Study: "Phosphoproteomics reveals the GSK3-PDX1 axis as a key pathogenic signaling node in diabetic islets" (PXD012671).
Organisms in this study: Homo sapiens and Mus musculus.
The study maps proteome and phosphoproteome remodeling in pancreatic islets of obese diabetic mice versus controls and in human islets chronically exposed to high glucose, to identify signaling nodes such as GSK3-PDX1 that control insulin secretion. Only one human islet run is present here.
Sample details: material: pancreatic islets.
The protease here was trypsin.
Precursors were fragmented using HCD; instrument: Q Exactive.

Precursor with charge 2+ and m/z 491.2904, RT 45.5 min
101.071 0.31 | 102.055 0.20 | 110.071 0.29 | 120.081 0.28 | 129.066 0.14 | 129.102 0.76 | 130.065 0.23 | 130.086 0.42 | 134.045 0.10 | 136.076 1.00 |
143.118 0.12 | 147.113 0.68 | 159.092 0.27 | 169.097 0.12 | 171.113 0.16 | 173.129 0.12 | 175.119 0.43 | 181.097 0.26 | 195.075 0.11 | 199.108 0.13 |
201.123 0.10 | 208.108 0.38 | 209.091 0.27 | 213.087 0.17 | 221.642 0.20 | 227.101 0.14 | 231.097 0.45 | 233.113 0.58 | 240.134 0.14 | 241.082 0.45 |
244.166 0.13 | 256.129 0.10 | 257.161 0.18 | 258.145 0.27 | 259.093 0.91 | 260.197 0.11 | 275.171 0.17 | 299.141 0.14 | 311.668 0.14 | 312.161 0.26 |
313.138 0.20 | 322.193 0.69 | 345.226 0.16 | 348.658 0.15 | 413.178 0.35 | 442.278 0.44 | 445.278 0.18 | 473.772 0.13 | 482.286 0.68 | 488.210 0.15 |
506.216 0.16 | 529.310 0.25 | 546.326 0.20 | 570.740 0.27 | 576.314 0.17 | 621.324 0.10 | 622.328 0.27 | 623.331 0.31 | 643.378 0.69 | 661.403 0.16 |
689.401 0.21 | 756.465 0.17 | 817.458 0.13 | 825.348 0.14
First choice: QPLPTGLQK (confident, 99%)
Formula: C44H76N12O13 | Theoretical neutral mass: 980.5655 Da | Matched intensity: 37% | Bonds covered: 6 of 8 | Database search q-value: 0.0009 | Order not fixed by the main ion series: Q1-P2, G6-L7
Ion assignments:
y1-H2O	129.102
y6	643.378
y6++	322.193
parent-H2O++	482.286
y1	147.113
y1-NH3	130.086
b2-H2O	208.108
a1	101.071
b2-NH3	209.091
y2-NH3	258.145
b7-H2O	689.401
y5	546.326
y4	445.278
y2-H2O	257.161
b6-H2O	576.314
y7	756.465
y2	275.171
b8-H2O	817.458
int(PTG)	256.129